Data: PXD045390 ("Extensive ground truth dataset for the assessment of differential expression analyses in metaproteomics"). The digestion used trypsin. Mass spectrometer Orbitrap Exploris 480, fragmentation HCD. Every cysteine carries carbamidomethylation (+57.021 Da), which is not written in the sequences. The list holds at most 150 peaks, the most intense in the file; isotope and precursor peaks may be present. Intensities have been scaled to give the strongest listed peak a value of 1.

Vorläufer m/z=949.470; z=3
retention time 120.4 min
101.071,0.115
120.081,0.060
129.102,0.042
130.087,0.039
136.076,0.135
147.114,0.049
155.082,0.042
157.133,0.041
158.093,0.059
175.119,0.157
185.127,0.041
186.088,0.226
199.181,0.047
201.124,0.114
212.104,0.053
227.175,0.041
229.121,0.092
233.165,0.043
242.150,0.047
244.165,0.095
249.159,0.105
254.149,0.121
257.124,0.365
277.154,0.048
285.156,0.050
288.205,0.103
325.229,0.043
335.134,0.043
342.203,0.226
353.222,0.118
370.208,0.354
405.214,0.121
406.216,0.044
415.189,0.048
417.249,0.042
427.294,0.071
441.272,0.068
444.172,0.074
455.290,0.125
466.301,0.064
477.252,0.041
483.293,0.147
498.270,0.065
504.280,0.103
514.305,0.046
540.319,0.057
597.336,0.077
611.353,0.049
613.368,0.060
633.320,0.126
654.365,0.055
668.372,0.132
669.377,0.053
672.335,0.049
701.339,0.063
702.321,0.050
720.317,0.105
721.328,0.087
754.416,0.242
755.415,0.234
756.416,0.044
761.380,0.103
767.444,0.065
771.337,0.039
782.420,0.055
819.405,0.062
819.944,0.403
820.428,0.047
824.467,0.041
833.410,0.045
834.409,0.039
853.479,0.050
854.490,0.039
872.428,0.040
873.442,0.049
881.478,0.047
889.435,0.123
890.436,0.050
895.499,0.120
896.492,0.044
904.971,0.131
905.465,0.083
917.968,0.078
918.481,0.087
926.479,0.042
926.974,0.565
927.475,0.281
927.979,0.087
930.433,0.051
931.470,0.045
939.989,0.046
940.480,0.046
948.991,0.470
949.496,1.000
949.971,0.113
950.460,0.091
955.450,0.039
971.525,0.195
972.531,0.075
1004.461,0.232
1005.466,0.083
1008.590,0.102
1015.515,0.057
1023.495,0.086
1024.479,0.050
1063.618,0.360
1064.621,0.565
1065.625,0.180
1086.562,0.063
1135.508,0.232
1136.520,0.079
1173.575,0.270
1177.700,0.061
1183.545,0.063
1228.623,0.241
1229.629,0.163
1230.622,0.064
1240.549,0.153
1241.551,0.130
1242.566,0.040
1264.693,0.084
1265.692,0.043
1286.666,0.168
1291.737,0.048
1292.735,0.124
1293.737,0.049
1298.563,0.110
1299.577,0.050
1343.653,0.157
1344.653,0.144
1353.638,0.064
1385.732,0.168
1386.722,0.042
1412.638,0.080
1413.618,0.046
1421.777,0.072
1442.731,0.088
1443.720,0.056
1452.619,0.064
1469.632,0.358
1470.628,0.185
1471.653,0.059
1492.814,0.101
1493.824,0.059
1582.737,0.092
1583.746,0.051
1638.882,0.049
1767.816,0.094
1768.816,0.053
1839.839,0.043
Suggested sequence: NAALIGAGVGALAGGAIGNYMDQQESELR
Certainty: confident
PTMs: none; Calculated monoisotopic mass: 2845.4029 Da; Intensity explained: 31%; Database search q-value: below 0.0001
Peak identities: {"101.071": "imm(Q)", "136.076": "imm(Y)", "158.093": "a2", "175.119": "y1", "186.088": "b2", "242.150": "internal IGA", "257.124": "b3", "285.156": "internal IGN", "288.205": "y2", "335.134": "internal GNY", "370.208": "b4", "417.249": "y3", "483.293": "b5", "504.280": "y4", "540.319": "b6", "611.353": "b7", "633.320": "y5", "668.372": "b8", "669.377": "b8 13C", "761.380": "y6", "767.444": "b9", "824.467": "b10", "889.435": "y7", "890.436": "y7 13C", "895.499": "b11", "1004.461": "y8", "1005.466": "y8 13C", "1008.590": "b12", "1135.508": "y9", "1136.520": "y9 13C", "1173.575": "y24-18^2", "1264.693": "b16", "1265.692": "b16 13C", "1286.666": "y26-18^2", "1298.563": "y10", "1299.577": "y10 13C", "1452.619": "y12-17", "1469.632": "y12", "1470.628": "y12 13C", "1582.737": "y13", "1583.746": "y13 13C", "1767.816": "y16", "1768.816": "y16 13C"}
Likely co-fragmented peptide: YIQAEDIPLVPLYYAK [z=2] - y1 147.114, b2 277.154, b3 405.214, b6 720.317, y6 754.416, b7 833.410, y7 853.479, y9 1063.618, y11 1291.737